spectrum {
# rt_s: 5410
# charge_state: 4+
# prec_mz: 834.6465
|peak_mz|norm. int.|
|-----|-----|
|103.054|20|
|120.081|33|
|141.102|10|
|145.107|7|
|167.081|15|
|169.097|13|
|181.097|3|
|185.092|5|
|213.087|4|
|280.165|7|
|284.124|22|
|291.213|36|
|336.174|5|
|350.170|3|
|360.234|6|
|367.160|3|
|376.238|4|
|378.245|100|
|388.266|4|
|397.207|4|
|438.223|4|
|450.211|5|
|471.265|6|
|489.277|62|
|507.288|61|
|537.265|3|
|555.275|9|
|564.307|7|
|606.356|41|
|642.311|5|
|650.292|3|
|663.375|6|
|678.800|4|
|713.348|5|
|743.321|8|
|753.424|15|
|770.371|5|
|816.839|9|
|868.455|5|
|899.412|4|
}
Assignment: [iTRAQ4plex]-SH[Carbamidomethyl]C[Carbamidomethyl]IAEVENDEM[Oxidation]PADLPSLAADFVESK[iTRAQ4plex] 0.20 / [iTRAQ4plex]-SHC[Carbamidomethyl]IAE[Carbamidomethyl]VENDEM[Oxidation]PADLPSLAADFVESK[iTRAQ4plex] 0.15 / something else 0.65
Fragment matches, taking the likeliest candidate: 291.213 y1; 378.245 y2; 507.288 y3; 606.356 y4; 753.424 y5; 868.455 y6; 350.170 b4(2+); 770.371 b5; 899.412 b6; 450.211 b6(2+); 678.800 b10(2+); 743.321 b11(2+); 816.839 b12(2+); 360.234 y2-18; 489.277 y3-18; 141.102 internal PA-28; 167.081 internal PS-18; 169.097 internal PA; 185.092 internal PS; 284.124 internal PAD; 397.207 internal PADL; 555.275 internal PSLAAD; 120.081 F immonium; 145.107 tag ion

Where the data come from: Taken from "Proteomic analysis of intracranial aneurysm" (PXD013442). Source organism: Homo sapiens. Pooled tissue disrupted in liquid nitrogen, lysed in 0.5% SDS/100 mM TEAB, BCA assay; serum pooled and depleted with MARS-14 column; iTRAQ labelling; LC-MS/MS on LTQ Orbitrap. Experimental condition: material: brain vessel tissue; groups in itraq mix: control and three intracranial aneurysm subgroups (pooled). For digestion, trypsin was used. Spectra from LTQ Orbitrap, fragmentation method HCD.